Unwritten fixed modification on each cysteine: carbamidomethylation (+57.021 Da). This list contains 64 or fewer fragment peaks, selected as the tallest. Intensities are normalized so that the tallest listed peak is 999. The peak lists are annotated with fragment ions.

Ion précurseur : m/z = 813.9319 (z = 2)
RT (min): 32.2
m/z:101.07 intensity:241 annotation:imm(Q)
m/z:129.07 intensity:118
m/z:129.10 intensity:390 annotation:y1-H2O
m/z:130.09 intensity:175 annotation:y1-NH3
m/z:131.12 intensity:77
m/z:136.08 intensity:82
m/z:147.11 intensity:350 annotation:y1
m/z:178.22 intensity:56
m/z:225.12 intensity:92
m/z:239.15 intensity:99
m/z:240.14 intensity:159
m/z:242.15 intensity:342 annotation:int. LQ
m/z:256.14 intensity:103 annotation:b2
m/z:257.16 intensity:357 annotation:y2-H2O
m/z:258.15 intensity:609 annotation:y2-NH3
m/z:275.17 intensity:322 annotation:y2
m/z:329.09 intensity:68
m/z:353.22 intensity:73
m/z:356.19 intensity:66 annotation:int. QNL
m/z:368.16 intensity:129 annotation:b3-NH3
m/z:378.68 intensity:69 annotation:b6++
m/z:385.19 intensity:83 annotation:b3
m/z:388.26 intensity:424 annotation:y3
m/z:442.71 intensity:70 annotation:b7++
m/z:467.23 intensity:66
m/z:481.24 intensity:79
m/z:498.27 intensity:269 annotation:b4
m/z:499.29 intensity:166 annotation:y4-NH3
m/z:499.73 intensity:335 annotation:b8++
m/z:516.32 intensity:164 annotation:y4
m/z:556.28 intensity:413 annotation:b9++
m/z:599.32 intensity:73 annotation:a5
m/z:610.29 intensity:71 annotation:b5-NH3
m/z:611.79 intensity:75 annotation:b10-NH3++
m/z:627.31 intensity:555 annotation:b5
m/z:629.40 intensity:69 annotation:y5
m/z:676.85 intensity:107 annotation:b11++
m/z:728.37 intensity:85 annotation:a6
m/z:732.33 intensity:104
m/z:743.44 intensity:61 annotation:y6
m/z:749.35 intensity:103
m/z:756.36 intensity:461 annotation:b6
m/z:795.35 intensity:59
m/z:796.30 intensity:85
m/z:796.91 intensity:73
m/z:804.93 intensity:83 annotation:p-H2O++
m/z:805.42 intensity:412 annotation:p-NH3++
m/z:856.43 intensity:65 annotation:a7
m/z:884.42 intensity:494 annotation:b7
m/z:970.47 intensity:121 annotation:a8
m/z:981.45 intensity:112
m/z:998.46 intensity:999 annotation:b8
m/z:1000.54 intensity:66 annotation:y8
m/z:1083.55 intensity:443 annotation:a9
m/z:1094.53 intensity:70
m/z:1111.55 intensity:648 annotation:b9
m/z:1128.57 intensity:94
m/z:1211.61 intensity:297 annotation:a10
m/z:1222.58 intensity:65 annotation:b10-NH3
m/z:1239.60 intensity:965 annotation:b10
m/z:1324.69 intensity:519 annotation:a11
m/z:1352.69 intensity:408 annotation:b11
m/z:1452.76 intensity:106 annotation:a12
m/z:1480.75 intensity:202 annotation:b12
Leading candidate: [Acetyl]-GRELEEQNLQLQK
Conf.: about even

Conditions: The sample: run type: standard; material: synthetic tryptic peptide pool. Instrument: Orbitrap Fusion ETD; fragmentation: HCD. These are synthetic peptides, not a digest.